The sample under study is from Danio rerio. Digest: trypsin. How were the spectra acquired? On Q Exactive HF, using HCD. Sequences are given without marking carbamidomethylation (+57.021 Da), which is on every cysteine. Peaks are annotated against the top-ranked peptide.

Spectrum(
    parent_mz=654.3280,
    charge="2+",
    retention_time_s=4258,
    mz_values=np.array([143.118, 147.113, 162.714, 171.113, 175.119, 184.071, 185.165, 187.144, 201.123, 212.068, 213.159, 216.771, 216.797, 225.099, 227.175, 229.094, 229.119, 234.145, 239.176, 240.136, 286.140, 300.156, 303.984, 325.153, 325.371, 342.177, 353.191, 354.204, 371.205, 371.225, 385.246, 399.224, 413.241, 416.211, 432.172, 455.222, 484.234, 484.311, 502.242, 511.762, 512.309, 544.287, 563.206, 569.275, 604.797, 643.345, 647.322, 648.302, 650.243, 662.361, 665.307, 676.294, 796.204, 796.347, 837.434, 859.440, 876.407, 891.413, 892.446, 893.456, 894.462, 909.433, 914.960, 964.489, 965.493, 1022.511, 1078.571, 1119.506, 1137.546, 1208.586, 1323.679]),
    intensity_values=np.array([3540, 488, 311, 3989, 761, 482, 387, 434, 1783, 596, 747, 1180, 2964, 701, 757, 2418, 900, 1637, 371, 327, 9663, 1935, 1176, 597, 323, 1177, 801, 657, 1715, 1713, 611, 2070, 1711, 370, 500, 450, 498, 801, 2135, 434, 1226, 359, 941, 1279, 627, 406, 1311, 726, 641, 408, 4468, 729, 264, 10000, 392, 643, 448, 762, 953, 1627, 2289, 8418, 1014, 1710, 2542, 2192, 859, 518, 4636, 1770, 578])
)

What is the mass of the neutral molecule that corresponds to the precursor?
1306.641 Da, calculated as (m/z − 1.00728) × 2.

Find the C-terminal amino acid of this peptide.
K = lysine.

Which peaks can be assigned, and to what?
- 147.11: y1
- 234.15: y2
- 371.21: y3
- 502.24: y4
- 665.31: y5
- 796.35: y6
- 909.43: y7
- 455.22: y7++
- 1022.51: y8
- 511.76: y8++
- 1137.55: y9
- 569.28: y9++
- 1208.59: y10
- 604.80: y10++
- 171.11: b2
- 286.14: b3
- 399.22: b4
- 512.31: b5
- 643.35: b6
- 353.19: y3-H2O
- 484.23: y4-H2O
- 891.41: y7-H2O
- 143.12: a2
- 484.31: a5
- 201.12: DL-CO internal
- 225.10: HS internal
- 227.18: LL internal
- 229.12: DL internal
- 300.16: ADL internal
- 413.24: ADLL internal
- 432.17: YMH internal

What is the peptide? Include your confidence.
VADLLMYMHSK (secure)